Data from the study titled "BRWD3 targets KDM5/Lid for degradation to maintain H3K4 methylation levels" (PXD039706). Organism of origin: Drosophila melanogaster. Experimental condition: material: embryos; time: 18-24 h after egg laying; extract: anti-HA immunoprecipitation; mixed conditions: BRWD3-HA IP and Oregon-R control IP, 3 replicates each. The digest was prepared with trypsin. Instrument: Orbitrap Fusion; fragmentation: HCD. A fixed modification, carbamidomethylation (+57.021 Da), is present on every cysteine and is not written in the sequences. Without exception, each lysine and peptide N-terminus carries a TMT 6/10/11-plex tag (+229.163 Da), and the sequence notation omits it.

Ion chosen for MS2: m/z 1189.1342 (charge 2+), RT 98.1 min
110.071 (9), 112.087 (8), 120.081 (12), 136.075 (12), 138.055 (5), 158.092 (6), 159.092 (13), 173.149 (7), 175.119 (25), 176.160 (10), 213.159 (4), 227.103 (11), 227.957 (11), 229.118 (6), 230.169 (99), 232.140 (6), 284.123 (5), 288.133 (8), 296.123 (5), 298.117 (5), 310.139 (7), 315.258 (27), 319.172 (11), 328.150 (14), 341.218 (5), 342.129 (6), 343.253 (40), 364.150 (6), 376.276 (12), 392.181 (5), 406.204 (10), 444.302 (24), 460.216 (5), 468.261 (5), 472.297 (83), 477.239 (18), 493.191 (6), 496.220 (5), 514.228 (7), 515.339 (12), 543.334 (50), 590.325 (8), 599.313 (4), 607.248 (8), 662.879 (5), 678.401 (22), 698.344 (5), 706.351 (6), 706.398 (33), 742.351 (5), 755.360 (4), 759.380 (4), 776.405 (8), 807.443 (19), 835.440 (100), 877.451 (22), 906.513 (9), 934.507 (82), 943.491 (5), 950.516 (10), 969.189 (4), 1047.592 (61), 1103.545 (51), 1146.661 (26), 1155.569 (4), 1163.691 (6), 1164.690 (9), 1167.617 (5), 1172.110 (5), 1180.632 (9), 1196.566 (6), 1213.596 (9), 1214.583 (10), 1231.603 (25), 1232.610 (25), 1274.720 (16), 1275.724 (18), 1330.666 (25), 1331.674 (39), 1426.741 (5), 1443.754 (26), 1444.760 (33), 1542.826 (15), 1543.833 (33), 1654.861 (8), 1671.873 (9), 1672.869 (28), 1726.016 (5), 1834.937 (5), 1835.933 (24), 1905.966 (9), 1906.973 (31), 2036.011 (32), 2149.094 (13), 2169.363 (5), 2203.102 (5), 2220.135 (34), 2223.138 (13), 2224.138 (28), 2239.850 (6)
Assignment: LEAYEVLVQPETWIASSGR 99%
Modified residues: only the fixed ones
Matched intensity: 73%
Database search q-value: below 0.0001
Species: Drosophila melanogaster
Ions assigned:
ion	m/z
imm. R-NH3	112.087
imm. Y	136.075
y1-NH3+	158.092
imm. W	159.092
y1+	175.119
internal VL	213.159
internal PE	227.103
internal EV	229.118
tag ion	230.169
y2+	232.140
internal TW	288.133
internal PET-H2O	310.139
a1+	315.258
y3+	319.172
internal PET	328.150
internal LVQ	341.218
b1+	343.253
internal EAY	364.150
internal YEV	392.181
y4+	406.204
a2+	444.302
y5-NH3+	460.216
b2+	472.297
y5+	477.239
internal EAYE	493.191
internal PETW	514.228
a3+	515.339
b3+	543.334
y6+	590.325
a4+	678.401
b4+	706.398
y7-NH3+	759.380
y7+	776.405
a5+	807.443
b5+	835.440
y8+	877.451
a6+	906.513
b6+	934.507
b7+	1047.592
y10+	1103.545
b8+	1146.661
y11-H2O+	1213.596
y11-NH3+	1214.583
y11+	1231.603
y11+ iso1	1232.610
b9+	1274.720
b9+ iso1	1275.724
y12+	1330.666
y12+ iso1	1331.674
y13-NH3+	1426.741
y13+	1443.754
y13+ iso1	1444.760
y14+	1542.826
y15+	1671.873
y16+	1834.937
y17+	1905.966